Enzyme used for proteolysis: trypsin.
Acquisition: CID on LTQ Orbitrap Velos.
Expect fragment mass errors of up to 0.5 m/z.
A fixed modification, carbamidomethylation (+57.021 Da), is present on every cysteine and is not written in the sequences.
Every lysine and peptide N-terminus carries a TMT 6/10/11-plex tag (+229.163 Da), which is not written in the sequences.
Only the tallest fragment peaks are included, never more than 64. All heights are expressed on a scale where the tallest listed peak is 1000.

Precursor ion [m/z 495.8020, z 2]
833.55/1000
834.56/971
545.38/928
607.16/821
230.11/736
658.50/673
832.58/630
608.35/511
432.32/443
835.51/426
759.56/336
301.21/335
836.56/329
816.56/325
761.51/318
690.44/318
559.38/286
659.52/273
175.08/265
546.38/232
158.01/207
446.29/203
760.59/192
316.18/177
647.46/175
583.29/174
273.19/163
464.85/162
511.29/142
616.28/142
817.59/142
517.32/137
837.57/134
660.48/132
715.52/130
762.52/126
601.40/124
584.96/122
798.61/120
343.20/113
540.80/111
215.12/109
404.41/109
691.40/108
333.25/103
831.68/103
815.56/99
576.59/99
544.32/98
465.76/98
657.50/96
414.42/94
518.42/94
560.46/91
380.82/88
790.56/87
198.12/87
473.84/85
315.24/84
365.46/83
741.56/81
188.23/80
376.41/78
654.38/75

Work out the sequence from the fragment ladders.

Precursor m/z 495.8020, charge 2+, neutral mass 989.589 Da.

Take water plus a proton (19.018) as the start and read the y series from the C-terminus:
y1 175.08: +156.06 = R
y3 333.25: +158.17 = tentatively A + S, or G + T, order unknown
y4 446.29: +113.04 = L/I
y5 559.38: +113.09 = L/I
y6 690.44: +131.06 = M
What is left from the last y ion to MH+: 300.16 = A with the terminal +229.16

In the b series, reading runs from the N-terminus and begins at a proton (1.007):
b1 301.21: +300.20 = A with the terminal +229.16
b2 432.32: +131.11 = M
b3 545.38: +113.06 = L/I
b4 658.50: +113.12 = L/I
b5 759.56: +101.06 = T
b6 816.56: +57.00 = G
MH+ minus water minus the last b ion: 156.03 = R

The matched peptide is AMLLTGR, calculated mass 989.589 Da. Telling L from I takes more than these masses.

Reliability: 0.99
Peak labels:
mz,ion
175.08,y1
215.12,y2-NH3
273.19,a1
301.21,b1
315.24,y3-H2O
316.18,y3-NH3
333.25,y3
432.32,b2
446.29,y4
517.32,a3
545.38,b3
546.38,b3 isotope
559.38,y5
560.46,y5 isotope
658.50,b4
659.52,b4 isotope
690.44,y6
691.40,y6 isotope
741.56,b5-H2O
759.56,b5
760.59,b5 isotope
798.61,b6-H2O
816.56,b6
817.59,b6 isotope